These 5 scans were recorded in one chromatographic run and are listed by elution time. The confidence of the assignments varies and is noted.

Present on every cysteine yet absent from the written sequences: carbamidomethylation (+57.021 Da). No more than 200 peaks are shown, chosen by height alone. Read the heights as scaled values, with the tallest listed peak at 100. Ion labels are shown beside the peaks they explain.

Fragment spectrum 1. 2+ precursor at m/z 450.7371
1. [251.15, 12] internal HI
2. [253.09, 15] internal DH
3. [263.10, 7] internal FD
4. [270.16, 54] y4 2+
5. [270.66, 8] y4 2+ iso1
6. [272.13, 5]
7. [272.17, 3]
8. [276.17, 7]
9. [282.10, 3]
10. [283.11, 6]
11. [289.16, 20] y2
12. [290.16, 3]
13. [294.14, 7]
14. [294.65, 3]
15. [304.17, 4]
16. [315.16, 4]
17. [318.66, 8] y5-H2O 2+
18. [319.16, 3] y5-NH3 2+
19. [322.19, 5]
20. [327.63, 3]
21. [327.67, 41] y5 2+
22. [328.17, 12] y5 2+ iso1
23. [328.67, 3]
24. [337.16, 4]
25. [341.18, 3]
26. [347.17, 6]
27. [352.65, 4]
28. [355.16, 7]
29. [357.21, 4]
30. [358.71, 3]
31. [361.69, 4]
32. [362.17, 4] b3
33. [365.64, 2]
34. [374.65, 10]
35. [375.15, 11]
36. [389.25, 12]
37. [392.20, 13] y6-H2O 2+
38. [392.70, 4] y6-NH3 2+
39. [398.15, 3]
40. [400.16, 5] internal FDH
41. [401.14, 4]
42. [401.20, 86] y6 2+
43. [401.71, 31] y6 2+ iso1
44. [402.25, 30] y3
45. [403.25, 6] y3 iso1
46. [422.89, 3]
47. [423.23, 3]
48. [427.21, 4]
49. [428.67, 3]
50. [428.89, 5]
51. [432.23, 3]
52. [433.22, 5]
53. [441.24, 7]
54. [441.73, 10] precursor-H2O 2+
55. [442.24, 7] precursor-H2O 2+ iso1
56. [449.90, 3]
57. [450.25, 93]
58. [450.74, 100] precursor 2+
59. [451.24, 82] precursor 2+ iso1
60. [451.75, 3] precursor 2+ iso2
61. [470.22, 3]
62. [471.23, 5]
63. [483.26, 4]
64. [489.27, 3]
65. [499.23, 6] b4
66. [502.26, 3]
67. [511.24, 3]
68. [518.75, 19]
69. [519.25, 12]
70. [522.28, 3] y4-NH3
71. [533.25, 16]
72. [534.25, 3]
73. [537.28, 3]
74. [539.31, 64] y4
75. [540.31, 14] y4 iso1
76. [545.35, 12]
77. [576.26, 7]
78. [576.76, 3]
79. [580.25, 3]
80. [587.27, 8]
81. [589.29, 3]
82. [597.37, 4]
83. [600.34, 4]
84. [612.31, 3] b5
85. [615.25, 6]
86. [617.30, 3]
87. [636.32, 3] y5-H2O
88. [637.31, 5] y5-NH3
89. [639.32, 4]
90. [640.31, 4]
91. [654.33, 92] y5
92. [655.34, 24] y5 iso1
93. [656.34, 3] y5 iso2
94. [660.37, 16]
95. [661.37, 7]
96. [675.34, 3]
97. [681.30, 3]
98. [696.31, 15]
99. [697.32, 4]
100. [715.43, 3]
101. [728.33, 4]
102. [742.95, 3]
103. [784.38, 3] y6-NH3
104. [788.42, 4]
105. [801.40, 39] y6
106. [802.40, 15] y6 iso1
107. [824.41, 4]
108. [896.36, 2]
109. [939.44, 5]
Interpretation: VFDHINR
Certainty: 0.99
Explained intensity: 64%
Species: Myxococcus xanthus
Measured neutral mass: 899.460 Da
Order taken from the database: N6-R7

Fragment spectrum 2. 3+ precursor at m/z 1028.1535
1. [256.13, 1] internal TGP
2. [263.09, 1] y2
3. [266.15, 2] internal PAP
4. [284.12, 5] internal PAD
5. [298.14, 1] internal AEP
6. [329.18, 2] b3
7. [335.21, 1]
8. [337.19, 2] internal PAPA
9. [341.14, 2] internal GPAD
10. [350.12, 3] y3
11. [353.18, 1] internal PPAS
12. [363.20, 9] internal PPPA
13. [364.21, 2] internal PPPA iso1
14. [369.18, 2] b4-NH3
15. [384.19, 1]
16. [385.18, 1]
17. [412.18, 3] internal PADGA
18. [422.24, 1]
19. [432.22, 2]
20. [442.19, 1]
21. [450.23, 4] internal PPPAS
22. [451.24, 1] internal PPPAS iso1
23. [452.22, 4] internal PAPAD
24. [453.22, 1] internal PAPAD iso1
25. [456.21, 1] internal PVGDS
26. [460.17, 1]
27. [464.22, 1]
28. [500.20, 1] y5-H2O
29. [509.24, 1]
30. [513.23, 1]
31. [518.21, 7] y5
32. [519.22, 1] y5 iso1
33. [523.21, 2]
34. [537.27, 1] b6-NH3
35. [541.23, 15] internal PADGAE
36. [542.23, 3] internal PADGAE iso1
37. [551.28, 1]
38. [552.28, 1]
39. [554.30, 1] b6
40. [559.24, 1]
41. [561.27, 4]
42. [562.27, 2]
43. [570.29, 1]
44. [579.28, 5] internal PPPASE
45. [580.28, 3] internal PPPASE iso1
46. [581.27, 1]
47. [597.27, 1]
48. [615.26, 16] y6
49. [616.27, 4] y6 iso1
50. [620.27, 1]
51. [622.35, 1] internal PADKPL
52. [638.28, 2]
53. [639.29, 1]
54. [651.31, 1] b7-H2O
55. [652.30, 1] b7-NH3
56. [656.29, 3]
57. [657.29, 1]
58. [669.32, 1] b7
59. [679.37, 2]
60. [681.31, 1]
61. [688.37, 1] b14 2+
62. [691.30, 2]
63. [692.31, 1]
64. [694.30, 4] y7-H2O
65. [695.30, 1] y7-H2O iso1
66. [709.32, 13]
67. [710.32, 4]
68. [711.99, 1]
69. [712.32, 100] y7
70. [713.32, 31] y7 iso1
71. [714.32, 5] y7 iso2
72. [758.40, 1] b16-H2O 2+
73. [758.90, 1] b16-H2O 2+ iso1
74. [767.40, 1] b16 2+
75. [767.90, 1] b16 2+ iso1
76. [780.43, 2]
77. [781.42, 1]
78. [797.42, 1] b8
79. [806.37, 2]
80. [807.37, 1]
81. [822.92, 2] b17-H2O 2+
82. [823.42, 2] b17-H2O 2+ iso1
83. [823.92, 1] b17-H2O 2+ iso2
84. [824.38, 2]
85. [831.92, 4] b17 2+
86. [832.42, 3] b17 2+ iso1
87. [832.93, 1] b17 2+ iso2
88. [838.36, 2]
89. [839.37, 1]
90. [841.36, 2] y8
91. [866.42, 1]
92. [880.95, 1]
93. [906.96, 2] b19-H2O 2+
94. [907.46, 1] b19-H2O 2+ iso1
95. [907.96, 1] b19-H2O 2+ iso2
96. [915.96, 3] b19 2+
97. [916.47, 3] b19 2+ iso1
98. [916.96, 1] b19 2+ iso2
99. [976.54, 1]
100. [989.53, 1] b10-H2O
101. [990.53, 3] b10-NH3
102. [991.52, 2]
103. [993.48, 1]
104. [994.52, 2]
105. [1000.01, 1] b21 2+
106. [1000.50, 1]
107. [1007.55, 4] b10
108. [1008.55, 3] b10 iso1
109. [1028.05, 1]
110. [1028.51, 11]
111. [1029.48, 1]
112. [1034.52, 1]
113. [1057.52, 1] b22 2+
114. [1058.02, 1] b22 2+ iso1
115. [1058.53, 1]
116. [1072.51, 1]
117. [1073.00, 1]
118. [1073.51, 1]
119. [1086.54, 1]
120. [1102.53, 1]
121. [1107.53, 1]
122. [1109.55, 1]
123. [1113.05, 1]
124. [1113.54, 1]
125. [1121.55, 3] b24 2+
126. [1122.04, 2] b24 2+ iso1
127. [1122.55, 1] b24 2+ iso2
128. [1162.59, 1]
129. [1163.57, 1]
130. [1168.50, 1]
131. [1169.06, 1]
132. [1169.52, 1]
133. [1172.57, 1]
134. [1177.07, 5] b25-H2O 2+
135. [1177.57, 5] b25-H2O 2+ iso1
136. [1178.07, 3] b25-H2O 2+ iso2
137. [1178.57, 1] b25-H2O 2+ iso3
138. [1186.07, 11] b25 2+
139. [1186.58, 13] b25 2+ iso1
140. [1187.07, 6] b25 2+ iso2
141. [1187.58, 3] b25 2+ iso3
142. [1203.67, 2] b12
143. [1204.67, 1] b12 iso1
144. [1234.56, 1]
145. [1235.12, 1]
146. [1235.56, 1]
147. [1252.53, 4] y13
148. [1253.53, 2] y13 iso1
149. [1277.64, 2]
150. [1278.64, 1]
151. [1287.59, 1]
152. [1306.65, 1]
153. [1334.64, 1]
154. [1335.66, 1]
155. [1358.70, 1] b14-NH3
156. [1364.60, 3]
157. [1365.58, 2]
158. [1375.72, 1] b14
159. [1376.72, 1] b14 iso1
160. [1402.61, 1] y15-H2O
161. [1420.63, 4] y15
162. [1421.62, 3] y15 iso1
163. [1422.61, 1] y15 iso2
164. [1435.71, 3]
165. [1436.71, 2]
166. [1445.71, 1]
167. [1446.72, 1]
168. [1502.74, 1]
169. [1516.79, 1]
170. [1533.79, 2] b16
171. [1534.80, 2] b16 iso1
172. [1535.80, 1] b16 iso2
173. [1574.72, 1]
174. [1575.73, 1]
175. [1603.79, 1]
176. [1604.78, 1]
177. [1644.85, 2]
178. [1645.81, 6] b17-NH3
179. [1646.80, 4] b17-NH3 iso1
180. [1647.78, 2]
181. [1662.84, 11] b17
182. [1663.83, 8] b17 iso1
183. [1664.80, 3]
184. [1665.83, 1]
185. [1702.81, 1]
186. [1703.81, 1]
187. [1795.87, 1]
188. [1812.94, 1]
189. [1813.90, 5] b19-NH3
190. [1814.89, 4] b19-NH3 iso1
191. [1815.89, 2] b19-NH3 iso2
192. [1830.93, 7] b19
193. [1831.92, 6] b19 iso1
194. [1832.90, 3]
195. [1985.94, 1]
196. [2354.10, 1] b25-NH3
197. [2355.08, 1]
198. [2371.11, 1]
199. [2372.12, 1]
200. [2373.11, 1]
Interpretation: QVTGPADKPLPVGDSAEPAPADGAEPPPASED
Certainty: 0.99
Explained intensity: 74%
Species: Myxococcus xanthus
Measured neutral mass: 3081.439 Da
Order taken from the database: Q1-T3, G4-A6, P9-L10, P11-V12, G13-D14, S15-A16, P18-A19, P20-A21, G23-A24, P28-A29, E31-D32

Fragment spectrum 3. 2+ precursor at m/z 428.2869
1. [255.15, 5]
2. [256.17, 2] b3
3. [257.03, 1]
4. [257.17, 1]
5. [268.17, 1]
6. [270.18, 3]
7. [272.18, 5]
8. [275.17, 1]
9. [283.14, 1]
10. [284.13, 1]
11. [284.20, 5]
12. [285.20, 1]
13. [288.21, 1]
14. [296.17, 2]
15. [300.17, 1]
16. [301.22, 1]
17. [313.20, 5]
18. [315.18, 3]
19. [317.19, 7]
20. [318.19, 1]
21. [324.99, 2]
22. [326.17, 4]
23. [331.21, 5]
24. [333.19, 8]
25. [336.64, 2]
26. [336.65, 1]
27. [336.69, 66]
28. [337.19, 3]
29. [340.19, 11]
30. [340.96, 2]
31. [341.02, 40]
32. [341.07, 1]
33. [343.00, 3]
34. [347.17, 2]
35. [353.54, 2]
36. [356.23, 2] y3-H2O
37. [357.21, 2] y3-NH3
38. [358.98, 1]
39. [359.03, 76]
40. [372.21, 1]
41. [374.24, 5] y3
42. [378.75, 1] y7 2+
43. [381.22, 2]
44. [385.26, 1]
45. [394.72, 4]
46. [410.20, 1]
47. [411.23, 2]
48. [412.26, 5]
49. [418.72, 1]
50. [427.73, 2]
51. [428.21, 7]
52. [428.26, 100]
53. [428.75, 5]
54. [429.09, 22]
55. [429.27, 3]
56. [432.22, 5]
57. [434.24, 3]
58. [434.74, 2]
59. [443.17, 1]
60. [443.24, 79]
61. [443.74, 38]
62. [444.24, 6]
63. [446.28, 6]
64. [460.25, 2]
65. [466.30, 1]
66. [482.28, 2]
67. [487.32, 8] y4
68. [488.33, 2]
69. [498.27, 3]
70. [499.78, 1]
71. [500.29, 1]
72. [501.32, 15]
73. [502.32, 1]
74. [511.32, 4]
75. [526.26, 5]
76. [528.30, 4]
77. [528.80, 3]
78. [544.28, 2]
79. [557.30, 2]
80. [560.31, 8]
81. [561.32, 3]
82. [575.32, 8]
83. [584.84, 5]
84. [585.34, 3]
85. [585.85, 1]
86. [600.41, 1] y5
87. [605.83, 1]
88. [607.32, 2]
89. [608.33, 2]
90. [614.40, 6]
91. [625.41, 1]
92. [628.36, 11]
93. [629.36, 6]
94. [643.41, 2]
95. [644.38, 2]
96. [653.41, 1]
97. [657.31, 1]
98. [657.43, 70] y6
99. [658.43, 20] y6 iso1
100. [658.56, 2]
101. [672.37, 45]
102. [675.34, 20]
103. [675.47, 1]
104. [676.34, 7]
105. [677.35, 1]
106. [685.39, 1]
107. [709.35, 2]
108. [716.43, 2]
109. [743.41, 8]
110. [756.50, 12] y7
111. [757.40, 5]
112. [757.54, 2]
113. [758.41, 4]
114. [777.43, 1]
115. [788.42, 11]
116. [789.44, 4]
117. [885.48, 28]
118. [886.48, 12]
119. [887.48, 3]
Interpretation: VVGLLQVK
Certainty: 0.90
Explained intensity: 13%
Species: Myxococcus xanthus
Measured neutral mass: 854.559 Da
Order taken from the database: Q6-K8
Apparently also in the isolation window: ILGIPLDKDAAR, charge 3, m/z 427.92; its peaks: b3 284.20, y3 317.19, y4 432.22, y5 560.31, y6 675.34, y7 788.42, y8 885.48

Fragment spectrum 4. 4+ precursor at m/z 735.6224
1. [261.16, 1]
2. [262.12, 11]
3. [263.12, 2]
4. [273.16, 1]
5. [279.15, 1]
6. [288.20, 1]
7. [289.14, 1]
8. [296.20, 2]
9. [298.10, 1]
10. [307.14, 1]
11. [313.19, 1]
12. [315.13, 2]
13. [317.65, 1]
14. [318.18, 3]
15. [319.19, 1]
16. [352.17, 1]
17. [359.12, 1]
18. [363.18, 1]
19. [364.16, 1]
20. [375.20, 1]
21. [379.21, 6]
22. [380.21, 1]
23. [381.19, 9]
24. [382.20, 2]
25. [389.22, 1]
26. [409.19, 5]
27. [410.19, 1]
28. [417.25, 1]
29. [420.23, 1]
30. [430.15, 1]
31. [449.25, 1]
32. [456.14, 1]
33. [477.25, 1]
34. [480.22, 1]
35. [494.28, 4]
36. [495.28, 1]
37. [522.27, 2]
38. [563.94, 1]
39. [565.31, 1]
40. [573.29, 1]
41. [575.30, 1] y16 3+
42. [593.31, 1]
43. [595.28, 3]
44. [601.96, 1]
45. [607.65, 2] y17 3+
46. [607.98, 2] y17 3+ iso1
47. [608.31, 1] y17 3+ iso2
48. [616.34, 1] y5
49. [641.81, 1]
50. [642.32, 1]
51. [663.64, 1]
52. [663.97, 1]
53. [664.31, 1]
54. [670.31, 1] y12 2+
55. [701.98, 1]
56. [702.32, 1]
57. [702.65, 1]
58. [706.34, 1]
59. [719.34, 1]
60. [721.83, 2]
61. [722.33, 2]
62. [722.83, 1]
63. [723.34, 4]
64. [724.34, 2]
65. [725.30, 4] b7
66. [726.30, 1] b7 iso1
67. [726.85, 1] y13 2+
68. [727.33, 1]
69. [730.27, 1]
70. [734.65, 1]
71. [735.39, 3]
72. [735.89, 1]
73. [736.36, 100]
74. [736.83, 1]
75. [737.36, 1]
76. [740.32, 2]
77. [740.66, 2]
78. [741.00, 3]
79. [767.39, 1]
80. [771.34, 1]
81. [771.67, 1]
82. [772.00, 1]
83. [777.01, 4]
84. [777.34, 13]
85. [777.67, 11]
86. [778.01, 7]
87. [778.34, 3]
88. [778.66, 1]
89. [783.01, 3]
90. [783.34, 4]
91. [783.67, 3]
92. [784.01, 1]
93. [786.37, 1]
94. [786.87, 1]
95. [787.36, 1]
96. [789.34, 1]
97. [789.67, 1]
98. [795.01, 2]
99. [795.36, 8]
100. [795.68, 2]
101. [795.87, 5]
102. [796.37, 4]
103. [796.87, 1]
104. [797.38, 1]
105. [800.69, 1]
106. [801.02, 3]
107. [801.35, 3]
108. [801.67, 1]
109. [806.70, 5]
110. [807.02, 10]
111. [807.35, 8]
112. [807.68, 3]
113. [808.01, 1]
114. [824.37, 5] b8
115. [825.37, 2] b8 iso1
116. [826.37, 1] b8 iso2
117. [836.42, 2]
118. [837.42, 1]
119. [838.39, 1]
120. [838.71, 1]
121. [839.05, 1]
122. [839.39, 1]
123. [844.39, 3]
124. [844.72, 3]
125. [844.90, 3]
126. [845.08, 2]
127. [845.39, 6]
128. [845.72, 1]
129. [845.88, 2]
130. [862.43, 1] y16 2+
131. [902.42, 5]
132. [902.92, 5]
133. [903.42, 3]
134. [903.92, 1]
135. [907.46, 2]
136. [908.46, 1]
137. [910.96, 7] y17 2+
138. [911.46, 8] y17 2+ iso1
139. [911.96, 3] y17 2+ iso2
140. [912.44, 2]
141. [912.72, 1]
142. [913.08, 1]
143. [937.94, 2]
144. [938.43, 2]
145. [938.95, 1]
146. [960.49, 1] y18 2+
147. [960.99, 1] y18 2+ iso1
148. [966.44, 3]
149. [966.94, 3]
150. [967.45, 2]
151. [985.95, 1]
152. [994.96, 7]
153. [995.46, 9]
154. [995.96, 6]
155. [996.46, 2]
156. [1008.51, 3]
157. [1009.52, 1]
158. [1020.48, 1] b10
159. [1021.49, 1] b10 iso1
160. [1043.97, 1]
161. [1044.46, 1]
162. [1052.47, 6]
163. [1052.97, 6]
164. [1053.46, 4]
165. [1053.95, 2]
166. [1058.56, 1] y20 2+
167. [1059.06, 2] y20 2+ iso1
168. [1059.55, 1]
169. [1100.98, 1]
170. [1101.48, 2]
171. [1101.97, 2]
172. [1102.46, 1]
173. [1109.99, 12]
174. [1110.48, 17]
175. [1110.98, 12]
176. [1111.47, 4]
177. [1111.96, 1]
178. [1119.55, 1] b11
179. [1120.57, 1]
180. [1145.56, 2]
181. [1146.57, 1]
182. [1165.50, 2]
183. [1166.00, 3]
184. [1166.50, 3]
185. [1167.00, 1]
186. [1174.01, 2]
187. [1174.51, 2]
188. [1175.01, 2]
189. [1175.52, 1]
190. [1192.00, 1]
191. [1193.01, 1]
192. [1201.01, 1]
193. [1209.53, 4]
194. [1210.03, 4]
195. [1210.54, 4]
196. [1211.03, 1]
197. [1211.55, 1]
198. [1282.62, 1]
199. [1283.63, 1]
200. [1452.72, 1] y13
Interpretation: HLADACGVPVVPGITLEGDDAHVLEQAR
Certainty: 0.60
Measured neutral mass: 2938.460 Da
Apparently also in the isolation window: GFGFIAQDDGGADVFCHHTAIQTDGFR, charge 4, m/z 735.58; its peaks: b3 262.12, y3 379.21, b4 409.19, b5 522.27, b6 593.31, y5 595.28, y6 723.34, y8 907.46, y9 1008.51, y10 1145.56

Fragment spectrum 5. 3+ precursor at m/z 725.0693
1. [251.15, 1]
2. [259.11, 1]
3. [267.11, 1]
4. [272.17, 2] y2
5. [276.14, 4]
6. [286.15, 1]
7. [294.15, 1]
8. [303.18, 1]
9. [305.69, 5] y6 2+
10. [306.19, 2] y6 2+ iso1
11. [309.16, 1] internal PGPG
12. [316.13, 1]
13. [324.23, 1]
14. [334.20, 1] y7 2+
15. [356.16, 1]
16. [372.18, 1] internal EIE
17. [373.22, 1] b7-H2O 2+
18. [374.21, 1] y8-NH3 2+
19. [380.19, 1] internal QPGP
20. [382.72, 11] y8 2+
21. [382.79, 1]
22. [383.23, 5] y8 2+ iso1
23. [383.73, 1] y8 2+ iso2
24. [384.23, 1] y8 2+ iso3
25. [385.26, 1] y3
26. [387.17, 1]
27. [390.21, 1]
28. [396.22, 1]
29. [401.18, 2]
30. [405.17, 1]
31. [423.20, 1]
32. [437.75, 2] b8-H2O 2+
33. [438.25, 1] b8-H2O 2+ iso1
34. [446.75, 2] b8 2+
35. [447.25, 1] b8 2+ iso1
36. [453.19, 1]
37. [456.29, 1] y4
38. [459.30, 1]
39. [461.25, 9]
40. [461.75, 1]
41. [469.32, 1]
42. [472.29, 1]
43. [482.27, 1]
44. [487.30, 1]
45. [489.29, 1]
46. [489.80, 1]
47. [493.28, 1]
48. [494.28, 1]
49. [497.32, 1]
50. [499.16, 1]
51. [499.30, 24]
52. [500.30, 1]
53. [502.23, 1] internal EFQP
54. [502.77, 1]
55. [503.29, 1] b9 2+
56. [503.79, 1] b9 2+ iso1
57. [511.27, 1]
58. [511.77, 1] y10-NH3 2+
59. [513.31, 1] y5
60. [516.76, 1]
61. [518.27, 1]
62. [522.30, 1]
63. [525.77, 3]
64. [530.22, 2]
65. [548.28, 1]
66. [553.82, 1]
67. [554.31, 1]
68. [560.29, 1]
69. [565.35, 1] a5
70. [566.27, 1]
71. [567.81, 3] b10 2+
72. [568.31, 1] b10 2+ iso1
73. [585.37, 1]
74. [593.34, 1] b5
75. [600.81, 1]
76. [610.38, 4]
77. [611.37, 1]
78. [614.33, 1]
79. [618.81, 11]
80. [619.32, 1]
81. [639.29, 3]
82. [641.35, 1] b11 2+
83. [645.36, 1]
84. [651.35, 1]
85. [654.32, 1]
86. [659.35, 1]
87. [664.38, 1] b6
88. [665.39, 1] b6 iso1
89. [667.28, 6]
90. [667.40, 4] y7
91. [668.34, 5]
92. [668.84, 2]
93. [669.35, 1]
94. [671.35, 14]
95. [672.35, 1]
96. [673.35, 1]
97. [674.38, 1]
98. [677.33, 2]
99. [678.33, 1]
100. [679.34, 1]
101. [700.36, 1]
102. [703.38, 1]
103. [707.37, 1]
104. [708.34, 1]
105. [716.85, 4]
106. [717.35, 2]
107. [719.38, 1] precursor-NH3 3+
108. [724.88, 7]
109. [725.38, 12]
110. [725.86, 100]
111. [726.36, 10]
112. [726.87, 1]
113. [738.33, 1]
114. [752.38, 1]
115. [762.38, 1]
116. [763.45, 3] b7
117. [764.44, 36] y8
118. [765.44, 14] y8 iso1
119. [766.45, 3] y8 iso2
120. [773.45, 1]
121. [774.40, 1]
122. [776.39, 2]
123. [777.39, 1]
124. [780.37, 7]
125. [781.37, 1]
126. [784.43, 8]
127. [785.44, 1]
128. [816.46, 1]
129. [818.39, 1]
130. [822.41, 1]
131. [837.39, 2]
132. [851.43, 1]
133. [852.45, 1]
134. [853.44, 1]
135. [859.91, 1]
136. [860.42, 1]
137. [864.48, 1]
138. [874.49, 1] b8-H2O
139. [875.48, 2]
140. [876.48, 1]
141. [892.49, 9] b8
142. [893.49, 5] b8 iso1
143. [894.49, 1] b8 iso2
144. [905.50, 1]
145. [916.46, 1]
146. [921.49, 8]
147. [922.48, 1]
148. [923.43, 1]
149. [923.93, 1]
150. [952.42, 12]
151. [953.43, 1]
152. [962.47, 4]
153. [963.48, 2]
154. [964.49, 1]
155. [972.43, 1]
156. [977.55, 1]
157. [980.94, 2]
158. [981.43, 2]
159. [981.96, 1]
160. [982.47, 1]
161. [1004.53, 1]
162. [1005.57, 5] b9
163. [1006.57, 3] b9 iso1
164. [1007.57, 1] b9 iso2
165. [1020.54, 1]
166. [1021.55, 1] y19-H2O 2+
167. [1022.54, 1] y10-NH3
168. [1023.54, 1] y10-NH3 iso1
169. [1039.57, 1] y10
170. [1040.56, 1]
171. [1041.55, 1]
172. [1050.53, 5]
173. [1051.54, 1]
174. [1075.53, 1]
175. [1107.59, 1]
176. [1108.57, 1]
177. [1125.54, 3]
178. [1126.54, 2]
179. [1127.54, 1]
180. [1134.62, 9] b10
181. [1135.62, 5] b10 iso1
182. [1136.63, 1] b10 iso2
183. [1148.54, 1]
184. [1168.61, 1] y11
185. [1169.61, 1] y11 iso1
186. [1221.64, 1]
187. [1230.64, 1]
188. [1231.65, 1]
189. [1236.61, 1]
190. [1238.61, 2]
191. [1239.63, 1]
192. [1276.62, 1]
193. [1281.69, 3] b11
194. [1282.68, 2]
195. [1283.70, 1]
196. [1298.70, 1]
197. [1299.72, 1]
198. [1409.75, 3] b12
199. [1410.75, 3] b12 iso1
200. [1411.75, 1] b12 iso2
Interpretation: LQTLHAVEIEFQPGPGALPR
Certainty: 0.90
Explained intensity: 31%
Species: Myxococcus xanthus
Measured neutral mass: 2172.186 Da
Order taken from the database: L1-H5, P19-R20

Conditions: The analysed material came from Myxococcus xanthus DK 1622. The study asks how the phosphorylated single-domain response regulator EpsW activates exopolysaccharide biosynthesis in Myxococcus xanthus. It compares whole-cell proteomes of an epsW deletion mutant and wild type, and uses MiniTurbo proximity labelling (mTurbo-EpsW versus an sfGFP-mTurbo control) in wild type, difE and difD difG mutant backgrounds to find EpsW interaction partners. Protease: trypsin. For these measurements the instrument was Orbitrap Exploris 480 and fragmentation was done by HCD.